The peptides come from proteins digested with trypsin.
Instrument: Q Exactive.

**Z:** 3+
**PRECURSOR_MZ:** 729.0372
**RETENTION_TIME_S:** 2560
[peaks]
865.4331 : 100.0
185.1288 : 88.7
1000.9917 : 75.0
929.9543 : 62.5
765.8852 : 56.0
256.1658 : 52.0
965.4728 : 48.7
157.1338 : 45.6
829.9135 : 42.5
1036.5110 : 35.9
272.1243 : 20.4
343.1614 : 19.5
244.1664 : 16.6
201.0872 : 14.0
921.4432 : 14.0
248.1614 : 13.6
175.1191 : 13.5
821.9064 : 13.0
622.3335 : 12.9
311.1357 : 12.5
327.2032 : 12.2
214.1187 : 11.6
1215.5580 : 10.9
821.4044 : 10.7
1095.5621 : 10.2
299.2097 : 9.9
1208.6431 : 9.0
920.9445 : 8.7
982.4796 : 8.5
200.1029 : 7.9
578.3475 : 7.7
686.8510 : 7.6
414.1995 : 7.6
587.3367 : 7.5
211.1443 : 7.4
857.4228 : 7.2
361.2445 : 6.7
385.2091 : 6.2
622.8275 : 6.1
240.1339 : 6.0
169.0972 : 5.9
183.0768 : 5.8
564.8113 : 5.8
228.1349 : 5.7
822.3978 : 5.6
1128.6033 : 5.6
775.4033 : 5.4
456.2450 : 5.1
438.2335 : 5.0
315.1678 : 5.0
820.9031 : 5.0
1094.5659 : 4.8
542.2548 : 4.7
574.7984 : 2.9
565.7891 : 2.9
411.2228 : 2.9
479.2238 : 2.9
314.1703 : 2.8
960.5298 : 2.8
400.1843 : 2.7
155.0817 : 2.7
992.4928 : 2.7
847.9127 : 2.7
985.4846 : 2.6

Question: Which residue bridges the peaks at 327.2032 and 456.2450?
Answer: They sit 129.0418 apart, and that matches glutamate (E) (residue mass 129.0426).

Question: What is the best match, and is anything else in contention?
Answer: IAAAEAQASELQQSAEAANRR
Estimated probability: 0.99

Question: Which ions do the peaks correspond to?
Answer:
a2+ 157.1338
y1+ 175.1191
internal AE-H2O 183.0768
b2+ 185.1288
internal AQ 200.1029
internal AE 201.0872
internal AAA 214.1187
b3+ 256.1658
internal AAE 272.1243
a4+ 299.2097
b4+ 327.2032
internal AAAE 343.1614
y7-H2O++ 385.2091
internal AEAQ 400.1843
b5-H2O+ 438.2335
b5+ 456.2450
y10++ 565.7891
y5+ 587.3367
y11++ 622.3335
y12++ 686.8510
y14++ 765.8852
y15-H2O++ 820.9031
y15-NH3++ 821.4044
y15-NH3++ isotope 821.9064
y15++ 829.9135
y8-NH3+ 857.4228
y16++ 865.4331
y17-H2O++ 920.9445
y17-NH3++ 921.4432
y17++ 929.9543
y18++ 965.4728
y9-NH3+ 985.4846
y19++ 1000.9917
y20++ 1036.5110

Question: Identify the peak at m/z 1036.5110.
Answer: m/z 1036.5110 represents y20++, namely the last 20 residues (AAAEAQASELQQSAEAANRR), charge 2+.

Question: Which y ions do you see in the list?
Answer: y1, y5, y10, y11, y12, y14, y15, y16, y17, y18, y19 and y20.

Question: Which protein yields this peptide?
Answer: Phage tail protein (Pden_1996, A1B3J4), residues 346 to 366.